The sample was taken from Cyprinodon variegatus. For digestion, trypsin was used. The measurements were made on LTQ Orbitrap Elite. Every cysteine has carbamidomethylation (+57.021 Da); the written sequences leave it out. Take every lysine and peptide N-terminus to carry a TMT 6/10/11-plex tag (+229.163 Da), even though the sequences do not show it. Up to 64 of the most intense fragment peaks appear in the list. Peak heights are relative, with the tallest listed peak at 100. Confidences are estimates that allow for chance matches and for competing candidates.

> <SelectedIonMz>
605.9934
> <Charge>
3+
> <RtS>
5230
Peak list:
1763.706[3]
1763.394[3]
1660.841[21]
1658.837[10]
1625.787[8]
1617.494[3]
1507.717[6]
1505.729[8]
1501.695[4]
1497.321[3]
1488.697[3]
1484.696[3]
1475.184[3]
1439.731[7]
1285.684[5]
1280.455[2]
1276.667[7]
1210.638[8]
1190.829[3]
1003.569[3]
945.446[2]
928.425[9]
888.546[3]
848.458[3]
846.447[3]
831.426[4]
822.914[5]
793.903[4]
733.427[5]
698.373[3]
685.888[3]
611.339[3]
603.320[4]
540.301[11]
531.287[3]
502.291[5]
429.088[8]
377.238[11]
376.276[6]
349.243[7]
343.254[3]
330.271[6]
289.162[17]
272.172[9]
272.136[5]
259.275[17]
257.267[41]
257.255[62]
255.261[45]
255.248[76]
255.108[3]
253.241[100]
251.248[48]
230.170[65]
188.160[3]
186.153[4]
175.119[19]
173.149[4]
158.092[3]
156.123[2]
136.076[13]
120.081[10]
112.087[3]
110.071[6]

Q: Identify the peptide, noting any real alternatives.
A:
1) FYASDDKLENR | 0.99

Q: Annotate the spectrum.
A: {"112.09": "Imm-R-17", "120.08": "Imm-F", "136.08": "Imm-Y", "158.09": "y1-17", "175.12": "y1", "230.17": "tag ion", "272.14": "y2-17", "289.16": "y2", "349.24": "a1", "377.24": "b1", "502.29": "y6^2", "531.29": "y4", "540.30": "b2", "603.32": "y8^2", "611.34": "b3", "698.37": "b4", "888.55": "y5", "928.43": "b6", "1003.57": "y6", "1276.67": "y9", "1285.68": "b7", "1439.73": "y10"}

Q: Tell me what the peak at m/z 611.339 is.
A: The ion at m/z 611.339 is b3, corresponding to the first 3 residues (FYA), charge 1+.

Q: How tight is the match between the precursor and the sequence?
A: By calculation the m/z is 605.9929, which means an error of +0.8 ppm.

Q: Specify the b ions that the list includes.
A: b1, b2, b3, b4, b6 and b7.

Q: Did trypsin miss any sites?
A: Cleavage was missed after K7, for a total of 1.